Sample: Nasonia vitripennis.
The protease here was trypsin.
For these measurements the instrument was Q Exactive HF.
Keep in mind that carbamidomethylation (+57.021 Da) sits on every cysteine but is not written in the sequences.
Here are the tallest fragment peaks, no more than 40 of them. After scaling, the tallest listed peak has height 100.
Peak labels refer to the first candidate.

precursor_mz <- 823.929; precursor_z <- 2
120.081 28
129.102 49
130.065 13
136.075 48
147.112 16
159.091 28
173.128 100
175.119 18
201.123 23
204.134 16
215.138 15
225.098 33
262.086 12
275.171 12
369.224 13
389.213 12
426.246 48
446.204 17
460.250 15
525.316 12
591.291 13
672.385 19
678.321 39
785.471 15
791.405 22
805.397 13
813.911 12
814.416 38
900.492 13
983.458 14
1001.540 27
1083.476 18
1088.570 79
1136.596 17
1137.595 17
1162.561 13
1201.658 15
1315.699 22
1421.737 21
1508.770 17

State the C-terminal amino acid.
R (arginine).

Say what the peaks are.
175.12 is y1, 369.22 is y3, 426.25 is y4, 525.32 is y5, 672.39 is y6, 785.47 is y7, 900.49 is y8, 1001.54 is y9, 1088.57 is y10, 1201.66 is y11, 1315.70 is y12, 446.20 is b4, 120.08 is imm(F)

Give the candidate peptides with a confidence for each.
IAM(+15.99)NLSTDIFVGPPR
Match confidence: secure, 99%

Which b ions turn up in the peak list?
b4.

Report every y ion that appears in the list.
y1, y3, y4, y5, y6, y7, y8, y9, y10, y11 and y12.

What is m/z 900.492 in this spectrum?
m/z 900.492 is y8: the last 8 residues (DIFVGPPR), charge 1+.